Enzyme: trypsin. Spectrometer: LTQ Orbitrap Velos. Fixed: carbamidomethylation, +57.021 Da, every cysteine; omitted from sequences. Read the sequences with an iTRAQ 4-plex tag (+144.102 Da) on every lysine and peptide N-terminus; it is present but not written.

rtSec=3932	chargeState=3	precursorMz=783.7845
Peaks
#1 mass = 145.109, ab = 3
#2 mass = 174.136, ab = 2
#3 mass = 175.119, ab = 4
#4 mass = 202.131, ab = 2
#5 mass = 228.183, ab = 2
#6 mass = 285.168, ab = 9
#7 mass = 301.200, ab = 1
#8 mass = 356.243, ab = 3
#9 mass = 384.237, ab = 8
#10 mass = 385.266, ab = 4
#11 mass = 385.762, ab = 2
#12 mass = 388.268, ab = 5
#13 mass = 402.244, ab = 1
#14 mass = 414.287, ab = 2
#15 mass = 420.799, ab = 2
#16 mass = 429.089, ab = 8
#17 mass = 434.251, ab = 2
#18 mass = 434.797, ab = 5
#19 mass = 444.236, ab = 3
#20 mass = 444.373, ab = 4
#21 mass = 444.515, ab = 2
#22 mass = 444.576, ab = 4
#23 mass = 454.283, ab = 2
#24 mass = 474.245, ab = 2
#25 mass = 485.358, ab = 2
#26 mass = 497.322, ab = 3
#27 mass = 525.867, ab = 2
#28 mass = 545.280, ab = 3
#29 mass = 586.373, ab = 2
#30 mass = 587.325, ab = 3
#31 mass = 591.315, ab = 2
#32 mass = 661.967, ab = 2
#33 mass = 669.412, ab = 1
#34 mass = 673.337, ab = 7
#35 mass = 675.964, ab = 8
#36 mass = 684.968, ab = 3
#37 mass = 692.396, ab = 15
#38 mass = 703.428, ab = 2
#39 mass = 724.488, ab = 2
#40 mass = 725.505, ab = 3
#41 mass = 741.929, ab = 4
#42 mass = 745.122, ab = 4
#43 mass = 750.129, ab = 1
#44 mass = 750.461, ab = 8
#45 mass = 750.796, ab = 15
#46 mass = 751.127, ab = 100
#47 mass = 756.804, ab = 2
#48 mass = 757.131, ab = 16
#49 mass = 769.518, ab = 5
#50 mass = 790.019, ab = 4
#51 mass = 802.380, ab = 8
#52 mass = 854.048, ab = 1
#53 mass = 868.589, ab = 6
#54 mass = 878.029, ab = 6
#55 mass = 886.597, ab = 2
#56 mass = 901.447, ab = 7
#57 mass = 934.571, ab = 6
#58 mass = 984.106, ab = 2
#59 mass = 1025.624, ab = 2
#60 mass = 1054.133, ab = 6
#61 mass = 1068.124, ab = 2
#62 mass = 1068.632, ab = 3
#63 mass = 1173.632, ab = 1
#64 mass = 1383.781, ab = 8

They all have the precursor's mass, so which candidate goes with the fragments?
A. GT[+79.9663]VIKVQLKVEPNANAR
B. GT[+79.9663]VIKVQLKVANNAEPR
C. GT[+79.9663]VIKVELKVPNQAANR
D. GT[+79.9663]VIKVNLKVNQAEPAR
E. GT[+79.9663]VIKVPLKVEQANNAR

E. The number of matched b and y ions is 11 for A, 10 for B, 10 for C, 9 for D and 15 for E.

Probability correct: 99%
Fragment annotation:
| m/z | ion |
|---|---|
| 145.109 | cleaved tag |
| 174.136 | a1 |
| 175.119 | y1 |
| 202.131 | b1 |
| 285.168 | b2-H3PO4 |
| 384.237 | b3-H3PO4 |
| 385.266 | b5-H3PO4++ |
| 385.762 | b5-H3PO4++ iso1 |
| 434.251 | b5++ |
| 434.797 | b6-H3PO4++ |
| 474.245 | y4 |
| 485.358 | int. VIK |
| 497.322 | b4-H3PO4 |
| 545.280 | y5 |
| 587.325 | y9++ |
| 673.337 | y6 |
| 675.964 | b9-H3PO4++ |
| 692.396 | y11++ |
| 725.505 | b10-H3PO4++ |
| 741.929 | y12++ |
| 751.127 | parent-H3PO4+++ |
| 769.518 | b5-H3PO4 |
| 790.019 | b11-H3PO4++ |
| 802.380 | y7 |
| 854.048 | b12-H3PO4++ |
| 868.589 | b6-H3PO4 |
| 878.029 | y13++ |
| 901.447 | y8 |
| 934.571 | y14++ |
| 984.106 | y15++ |
| 1025.624 | y16-H3PO4++ |
| 1383.781 | y11 |